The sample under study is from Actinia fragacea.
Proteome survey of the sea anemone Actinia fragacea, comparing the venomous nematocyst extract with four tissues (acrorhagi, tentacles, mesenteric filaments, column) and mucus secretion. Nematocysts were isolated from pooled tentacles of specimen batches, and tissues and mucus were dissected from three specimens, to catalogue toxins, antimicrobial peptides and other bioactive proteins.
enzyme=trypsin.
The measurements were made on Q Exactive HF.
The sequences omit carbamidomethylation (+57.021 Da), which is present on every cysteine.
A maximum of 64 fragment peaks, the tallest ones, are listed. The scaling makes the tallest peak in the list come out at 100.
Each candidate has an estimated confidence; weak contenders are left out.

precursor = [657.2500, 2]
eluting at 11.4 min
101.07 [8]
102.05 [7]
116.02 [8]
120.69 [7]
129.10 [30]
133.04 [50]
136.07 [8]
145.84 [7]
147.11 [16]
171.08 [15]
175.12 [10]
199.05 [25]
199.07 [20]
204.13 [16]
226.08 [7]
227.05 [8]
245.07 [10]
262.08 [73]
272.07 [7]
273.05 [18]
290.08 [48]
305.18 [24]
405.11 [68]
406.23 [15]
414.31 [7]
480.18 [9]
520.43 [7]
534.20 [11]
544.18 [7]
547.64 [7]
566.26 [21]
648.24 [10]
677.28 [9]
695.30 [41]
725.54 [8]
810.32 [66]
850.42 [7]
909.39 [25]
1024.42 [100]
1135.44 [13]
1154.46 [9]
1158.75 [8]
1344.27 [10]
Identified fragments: 102.05 Imm-E, 129.10 y1-H2O, 133.04 a1, 147.11 y1, 204.13 y2, 245.07 int(ED), 262.08 a2, 272.07 b2-H2O, 290.08 b2, 305.18 y3, 405.11 b3, 406.23 y4, 566.26 y5, 648.24 precursor-H2O^2, 677.28 y6-H2O, 695.30 y6, 810.32 y7, 909.39 y8, 1024.42 y9, 1135.44 y10-H2O
Best hit: CEDVDECTTGK [firm, 99%]
Modified residues: only the fixed ones
Chemical formula: C49H80N14O24S2
Calculated mass: 1312.4911 Da
Matched intensity: 74%
Bond coverage: 9 of 10
Protein: Adhesion G protein-coupled receptor E2-like (LOC116294933, A0A6P8HTC8)
Protein positions: 156-166
Measured neutral mass: 1312.485 Da